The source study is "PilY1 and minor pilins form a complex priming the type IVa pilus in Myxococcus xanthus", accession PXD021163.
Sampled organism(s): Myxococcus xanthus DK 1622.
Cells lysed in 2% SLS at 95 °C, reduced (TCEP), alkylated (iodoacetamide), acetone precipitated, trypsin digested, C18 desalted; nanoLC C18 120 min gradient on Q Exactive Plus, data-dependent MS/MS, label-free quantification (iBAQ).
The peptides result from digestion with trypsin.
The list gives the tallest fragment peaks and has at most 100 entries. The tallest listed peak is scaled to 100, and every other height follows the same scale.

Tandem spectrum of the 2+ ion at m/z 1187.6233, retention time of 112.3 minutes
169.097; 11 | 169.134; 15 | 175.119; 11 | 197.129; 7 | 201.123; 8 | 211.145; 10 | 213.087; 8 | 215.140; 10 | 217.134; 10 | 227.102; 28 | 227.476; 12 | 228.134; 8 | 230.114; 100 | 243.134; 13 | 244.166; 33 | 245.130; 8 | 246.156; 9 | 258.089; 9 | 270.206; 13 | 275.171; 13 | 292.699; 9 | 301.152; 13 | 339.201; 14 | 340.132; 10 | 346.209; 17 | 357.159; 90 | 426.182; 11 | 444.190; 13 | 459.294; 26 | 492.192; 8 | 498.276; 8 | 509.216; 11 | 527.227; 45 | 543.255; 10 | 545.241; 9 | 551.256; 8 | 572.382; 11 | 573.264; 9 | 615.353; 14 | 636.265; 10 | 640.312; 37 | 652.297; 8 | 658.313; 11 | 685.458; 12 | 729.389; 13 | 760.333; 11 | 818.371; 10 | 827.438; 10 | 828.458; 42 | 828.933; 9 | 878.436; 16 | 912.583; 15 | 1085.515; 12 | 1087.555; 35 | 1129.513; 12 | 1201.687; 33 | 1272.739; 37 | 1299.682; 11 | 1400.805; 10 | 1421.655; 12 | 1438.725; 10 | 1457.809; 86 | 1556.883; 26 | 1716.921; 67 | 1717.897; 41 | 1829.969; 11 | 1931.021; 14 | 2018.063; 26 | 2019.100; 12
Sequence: C[+57.0215]PVSTIC[+57.0215]VGQAASMGAVLLLAGAK (secure)
Mods: carbamidomethylation on C1 and carbamidomethylation on C7
Formula: C101H176N28O31S3
Theoretical neutral mass: 2373.2218 Da
Matched intensity: 58%
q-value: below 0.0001
From protein: ATP-dependent Clp protease proteolytic subunit 1 (clpP1, Q1DAT0)
Measured neutral mass: 2373.232 Da
Fragment ions: internal PV-CO at 169.13, internal PV at 197.13, y2-NH3 at 201.12, internal TI at 215.14, internal GAV at 228.13, internal AAS at 230.11, b2 at 258.09, y3 at 275.17, y4 at 346.21, b3 at 357.16, b4-H2O at 426.18, b4 at 444.19, y5 at 459.29, b5-H2O at 527.23, b5 at 545.24, y6 at 572.38, b6-H2O at 640.31, b6 at 658.31, y7 at 685.46, y10 at 912.58, y13 at 1201.69, y14 at 1272.74, y15 at 1400.81, y16 at 1457.81, y17 at 1556.88, y18 at 1716.92, y19 at 1829.97, y20 at 1931.02, y21 at 2018.06